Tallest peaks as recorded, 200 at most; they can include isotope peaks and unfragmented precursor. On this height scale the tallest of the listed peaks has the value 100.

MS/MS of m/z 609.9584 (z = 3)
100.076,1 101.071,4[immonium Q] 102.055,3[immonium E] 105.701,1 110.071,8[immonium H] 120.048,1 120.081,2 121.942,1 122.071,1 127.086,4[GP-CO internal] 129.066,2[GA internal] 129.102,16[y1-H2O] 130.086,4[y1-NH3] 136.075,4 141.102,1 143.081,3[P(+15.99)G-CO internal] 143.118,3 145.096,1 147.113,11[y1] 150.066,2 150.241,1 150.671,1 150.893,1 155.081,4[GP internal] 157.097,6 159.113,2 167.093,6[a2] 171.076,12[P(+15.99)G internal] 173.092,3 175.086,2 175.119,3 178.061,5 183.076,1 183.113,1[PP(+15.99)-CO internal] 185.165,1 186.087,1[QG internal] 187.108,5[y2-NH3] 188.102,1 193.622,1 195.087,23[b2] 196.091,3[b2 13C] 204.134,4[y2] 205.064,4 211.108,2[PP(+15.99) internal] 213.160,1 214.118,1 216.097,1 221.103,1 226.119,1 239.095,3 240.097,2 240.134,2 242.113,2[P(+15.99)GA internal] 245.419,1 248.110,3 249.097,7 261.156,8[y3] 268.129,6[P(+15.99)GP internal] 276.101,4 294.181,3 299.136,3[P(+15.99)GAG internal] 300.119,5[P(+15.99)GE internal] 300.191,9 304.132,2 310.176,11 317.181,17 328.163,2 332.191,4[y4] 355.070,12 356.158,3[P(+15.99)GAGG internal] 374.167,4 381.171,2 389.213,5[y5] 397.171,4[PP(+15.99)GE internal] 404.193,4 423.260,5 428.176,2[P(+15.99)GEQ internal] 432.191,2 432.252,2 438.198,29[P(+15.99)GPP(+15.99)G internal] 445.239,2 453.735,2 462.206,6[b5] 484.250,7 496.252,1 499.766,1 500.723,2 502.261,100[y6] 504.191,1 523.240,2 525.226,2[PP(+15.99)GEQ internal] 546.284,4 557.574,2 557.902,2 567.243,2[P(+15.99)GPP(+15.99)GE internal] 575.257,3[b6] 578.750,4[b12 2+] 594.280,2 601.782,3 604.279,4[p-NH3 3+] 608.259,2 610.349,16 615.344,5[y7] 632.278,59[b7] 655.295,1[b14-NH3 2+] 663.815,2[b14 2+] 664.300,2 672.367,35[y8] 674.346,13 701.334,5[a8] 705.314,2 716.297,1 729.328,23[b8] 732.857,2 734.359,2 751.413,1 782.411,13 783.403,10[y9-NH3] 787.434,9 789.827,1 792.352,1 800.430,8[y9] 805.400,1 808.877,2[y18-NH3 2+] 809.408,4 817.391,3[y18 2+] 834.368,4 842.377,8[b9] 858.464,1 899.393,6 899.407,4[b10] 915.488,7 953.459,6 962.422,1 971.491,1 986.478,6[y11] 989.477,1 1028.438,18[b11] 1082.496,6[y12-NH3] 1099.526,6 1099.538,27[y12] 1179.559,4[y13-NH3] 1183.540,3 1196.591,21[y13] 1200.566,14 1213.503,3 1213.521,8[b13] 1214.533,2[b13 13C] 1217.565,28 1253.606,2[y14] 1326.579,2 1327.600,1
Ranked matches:
1. GHP(+15.99)GPP(+15.99)GPP(+15.99)GEQGLP(+15.99)GAGGK, probability 0.85
2. GHPGP(+15.99)P(+15.99)GPP(+15.99)GEQGLP(+15.99)GAGGK, probability 0.05
The peaks do not settle the modification site.
Chemical formula: C77H118N24O28; Calculated mass: 1826.8547 Da; Precursor mass error: -0.7 ppm; Intensity explained: 62%; Bond coverage: 16 of 19; Source protein: Collagen, type XI, alpha 1a isoform X1 (col11a1a, A0A8M2BA28); Location: 994-1013; Species: Danio rerio; Observed mass: 1826.853 Da

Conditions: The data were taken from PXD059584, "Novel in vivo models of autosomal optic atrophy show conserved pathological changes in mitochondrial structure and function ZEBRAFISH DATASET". Taxon: Danio rerio. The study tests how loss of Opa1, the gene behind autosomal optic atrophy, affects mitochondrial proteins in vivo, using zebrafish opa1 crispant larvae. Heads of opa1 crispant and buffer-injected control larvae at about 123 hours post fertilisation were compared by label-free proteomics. Recorded for this sample: material: larval heads. Cleaved with trypsin. Tandem mass spectra were obtained on Q Exactive. The peak lists were processed by MaxQuant, which moves fragments of known charge to their 1+ m/z.